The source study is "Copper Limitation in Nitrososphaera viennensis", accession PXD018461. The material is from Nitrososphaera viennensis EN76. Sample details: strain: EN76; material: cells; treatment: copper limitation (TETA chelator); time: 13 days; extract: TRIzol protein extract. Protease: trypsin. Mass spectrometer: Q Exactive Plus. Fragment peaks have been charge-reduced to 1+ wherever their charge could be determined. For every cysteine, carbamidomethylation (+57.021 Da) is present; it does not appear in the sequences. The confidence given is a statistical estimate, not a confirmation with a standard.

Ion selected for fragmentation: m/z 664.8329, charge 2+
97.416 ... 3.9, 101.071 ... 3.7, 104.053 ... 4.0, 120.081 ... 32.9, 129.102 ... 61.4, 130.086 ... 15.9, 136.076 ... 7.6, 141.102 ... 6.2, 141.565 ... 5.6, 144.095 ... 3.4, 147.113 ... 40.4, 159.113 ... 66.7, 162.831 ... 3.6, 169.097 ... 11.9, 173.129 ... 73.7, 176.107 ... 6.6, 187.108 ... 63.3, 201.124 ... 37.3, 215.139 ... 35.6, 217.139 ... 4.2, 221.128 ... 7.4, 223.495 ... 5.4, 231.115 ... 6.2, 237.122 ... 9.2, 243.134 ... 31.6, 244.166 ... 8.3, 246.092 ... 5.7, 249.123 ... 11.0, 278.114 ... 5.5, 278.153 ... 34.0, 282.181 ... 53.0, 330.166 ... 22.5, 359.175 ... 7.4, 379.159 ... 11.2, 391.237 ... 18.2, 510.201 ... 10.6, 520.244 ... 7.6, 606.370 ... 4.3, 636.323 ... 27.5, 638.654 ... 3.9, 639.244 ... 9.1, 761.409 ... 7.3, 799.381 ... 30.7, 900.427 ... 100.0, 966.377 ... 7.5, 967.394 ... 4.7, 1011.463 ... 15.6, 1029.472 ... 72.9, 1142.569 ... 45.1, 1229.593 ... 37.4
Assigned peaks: 147.113 y1+, 278.153 y2+, 391.237 y3+, 636.323 y5+, 799.381 y6+, 900.427 y7+, 1029.472 y8+, 1142.569 y9+, 1229.593 y10+, 187.108 b2+, 129.102 y1-H2O+, 130.086 y1-NH3+, 1011.463 y8-H2O+, 169.097 b2-H2O+, 282.181 b3-H2O+, 159.113 a2+, 173.129 internal SL-CO, 201.124 internal SL, 215.139 internal LE-CO, 243.134 internal LE, 246.092 internal NM, 278.114 internal YN, 330.166 internal SLE, 359.175 internal NMI, 379.159 internal TYN, 510.201 internal TYNM, 104.053 Imm-M, 136.076 Imm-Y
Proposed sequence: VSLETYNMIMK (99%)
Modifications: none | Mass error: -0.3 ppm | Share of listed intensity explained: 85% | Backbone bonds with an ion: 9 of 10 | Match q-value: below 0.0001 | Protein: DUF218 domain-containing protein (NVIE_013080, A0A060HJ41) | Protein's organism: Nitrososphaera viennensis | Residues whose order the peaks leave open: N7-M8